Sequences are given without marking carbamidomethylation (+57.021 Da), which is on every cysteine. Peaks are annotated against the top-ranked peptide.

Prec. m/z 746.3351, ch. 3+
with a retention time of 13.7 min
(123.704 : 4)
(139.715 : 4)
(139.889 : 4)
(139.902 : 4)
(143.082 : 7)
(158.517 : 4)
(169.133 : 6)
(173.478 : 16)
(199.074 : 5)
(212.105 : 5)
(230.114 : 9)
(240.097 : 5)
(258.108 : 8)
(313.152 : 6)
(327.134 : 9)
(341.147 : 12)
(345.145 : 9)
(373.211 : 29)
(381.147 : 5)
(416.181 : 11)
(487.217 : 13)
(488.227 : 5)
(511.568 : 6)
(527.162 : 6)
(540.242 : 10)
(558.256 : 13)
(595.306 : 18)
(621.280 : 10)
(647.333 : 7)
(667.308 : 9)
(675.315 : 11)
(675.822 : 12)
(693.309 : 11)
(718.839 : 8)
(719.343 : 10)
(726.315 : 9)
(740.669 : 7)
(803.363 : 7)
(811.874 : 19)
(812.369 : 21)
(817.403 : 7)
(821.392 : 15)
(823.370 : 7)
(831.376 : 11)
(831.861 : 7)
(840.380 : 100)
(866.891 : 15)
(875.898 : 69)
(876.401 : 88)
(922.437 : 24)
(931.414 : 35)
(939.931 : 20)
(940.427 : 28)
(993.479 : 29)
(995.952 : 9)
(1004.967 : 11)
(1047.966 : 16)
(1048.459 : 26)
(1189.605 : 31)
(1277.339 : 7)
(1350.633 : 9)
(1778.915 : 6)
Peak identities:
y3 +PEK 373.21
y5 +HH 647.33
y7 +SS 821.39
y8 +T 922.44
y9 +A 993.48
y11 +PV 1189.61
y11 2+ 595.31
y12 2+ +C 675.32
y13 2+ +S 718.84
y15 2+ +EG 811.87
y16 2+ +G 840.38
y17 2+ +A 875.90
y18 2+ +Q 939.93
y20 2+ +SE 1047.97
b2 +AA 143.08
b3 +S 230.11
b5 +EQ 487.22
b6 +A 558.26
y15-NH3 2+ 803.36
y16-H2O 2+ 831.38
y16-NH3 2+ 831.86
y17-H2O 2+ 866.89
y18-NH3 2+ 931.41
y19-NH3 2+ 995.95
b3-H2O 212.11
b4-H2O 341.15
b6-H2O 540.24
b8-H2O 726.32
precursor-NH3 3+ 740.67
internal EQ-H2O 240.10
internal EQ 258.11
internal SEQ-H2O 327.13
internal SEQ 345.15
internal ASEQ 416.18
y12 2+ iso1 675.82
y13 2+ iso1 719.34
y15 2+ iso1 812.37
y17 2+ iso1 876.40
y18 2+ iso1 940.43
y20 2+ iso1 1048.46
Peptide call: AASEQAGEGSCPVATSSHHPEK [confident]
Chemical formula: C90H141N29O36S
Error: +0.9 ppm
Share of listed intensity explained: 84%
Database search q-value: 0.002
Species: Schizosaccharomyces japonicus
Observed mass: 2235.983 Da

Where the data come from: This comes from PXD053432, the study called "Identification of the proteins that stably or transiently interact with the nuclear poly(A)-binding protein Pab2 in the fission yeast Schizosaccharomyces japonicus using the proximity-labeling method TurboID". Taxonomy: Schizosaccharomyces japonicus. The sample: material: vegetative cells; genotype: Pab2-TurboID fusion; treatment: bait: Pab2-TurboID proximity labeling; extract: streptavidin enrichment of biotinylated proteins. For digestion, trypsin was used. Setup: Orbitrap Fusion, HCD.